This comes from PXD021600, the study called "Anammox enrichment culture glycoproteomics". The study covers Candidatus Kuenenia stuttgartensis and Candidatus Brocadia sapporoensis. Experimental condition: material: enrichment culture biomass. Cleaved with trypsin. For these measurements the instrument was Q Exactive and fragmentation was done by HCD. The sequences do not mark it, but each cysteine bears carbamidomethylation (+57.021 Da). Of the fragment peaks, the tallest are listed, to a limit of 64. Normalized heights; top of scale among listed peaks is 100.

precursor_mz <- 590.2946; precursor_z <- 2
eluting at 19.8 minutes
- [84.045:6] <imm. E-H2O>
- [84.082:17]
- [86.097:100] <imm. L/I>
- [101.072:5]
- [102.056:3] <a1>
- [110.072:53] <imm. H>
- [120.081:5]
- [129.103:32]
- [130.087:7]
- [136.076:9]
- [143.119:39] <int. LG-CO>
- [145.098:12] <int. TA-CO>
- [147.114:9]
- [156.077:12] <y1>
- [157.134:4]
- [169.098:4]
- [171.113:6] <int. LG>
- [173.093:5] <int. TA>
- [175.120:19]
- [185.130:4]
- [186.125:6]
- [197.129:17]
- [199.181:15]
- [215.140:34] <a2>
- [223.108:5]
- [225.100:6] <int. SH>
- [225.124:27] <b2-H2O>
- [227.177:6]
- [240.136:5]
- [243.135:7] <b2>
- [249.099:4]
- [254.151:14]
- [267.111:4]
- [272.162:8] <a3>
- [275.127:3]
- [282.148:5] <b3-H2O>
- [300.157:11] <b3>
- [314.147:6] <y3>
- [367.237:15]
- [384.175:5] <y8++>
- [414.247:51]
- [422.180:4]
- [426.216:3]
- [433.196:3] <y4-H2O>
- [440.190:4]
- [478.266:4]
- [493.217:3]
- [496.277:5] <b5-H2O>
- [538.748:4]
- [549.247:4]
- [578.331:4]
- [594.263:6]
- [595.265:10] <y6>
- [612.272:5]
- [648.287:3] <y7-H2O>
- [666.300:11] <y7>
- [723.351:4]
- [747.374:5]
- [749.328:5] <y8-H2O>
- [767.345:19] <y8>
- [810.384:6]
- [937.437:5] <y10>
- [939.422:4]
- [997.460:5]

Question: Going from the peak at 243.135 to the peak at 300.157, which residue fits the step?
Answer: Gap of 57.022 observed, consistent with residue mass 57.021 for glycine (G).

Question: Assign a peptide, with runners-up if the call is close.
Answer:
1. ELGITAGSHSAH - 0.99

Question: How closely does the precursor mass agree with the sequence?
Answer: The computed m/z is 590.2913; the error is therefore +5.6 ppm.

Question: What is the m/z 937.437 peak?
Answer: m/z 937.437 is y10: the last 10 residues (GITAGSHSAH), charge 1+.

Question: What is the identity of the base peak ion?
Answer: What appears at m/z 86.097 is imm. L/I, namely the immonium ion of leucine or isoleucine.

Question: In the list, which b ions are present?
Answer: b2 and b3.